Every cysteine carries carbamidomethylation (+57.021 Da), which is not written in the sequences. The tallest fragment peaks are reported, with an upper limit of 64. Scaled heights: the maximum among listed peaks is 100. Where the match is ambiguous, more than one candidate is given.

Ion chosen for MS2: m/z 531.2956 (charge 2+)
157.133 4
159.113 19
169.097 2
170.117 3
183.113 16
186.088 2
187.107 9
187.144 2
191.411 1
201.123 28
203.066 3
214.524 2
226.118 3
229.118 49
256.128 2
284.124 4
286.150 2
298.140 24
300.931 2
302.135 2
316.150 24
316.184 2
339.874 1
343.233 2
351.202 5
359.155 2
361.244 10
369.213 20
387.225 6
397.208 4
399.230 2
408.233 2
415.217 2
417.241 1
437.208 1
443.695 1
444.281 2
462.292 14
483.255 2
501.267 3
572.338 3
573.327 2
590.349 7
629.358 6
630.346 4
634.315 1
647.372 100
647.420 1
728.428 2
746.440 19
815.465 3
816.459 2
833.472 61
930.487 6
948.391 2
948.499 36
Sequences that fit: {"LDSVGQTK(hib)K": "high, 90%"}
Mods: hydroxyisobutyrylation on K8
Elemental formula: C45H80N12O17
Theoretical neutral mass: 1060.5764 Da
Mass error: +0.2 ppm
Explained intensity: 85%
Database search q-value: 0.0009
Measured neutral mass: 1060.577 Da
Explained peaks: 159.113 internal-SV-CO, 169.097 internal-SV-H2O, 186.088 internal-GQ, 187.107 internal-SV, 201.123 a2, 203.066 internal-DS, 229.118 b2, 284.124 internal-DSV-H2O, 298.140 b3-H2O, 302.135 internal-DSV, 316.150 b3, 316.184 internal-TK(hib), 343.233 y2-H2O, 359.155 internal-DSVG, 361.244 y2, 387.225 a4, 397.208 b4-H2O, 408.233 y7-H2O(2+), 415.217 b4, 417.241 y7(2+), 444.281 y3-H2O, 462.292 y3, 501.267 internal-GQTK(hib), 572.338 y4-H2O, 573.327 y4-NH3, 590.349 y4, 629.358 y5-H2O, 630.346 y5-NH3, 647.372 y5, 728.428 y6-H2O, 746.440 y6, 815.465 y7-H2O, 833.472 y7, 930.487 y8-H2O, 948.499 y8

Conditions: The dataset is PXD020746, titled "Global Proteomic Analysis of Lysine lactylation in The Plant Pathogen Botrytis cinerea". Sample details: organism: Botrytis cinerea; strain: B05.10; material: mycelium; genotype: wild type; medium: YEPD; extract: anti-lactyllysine enriched tryptic peptides. Cleavage enzyme: trypsin. Measured on Q Exactive HF (HCD).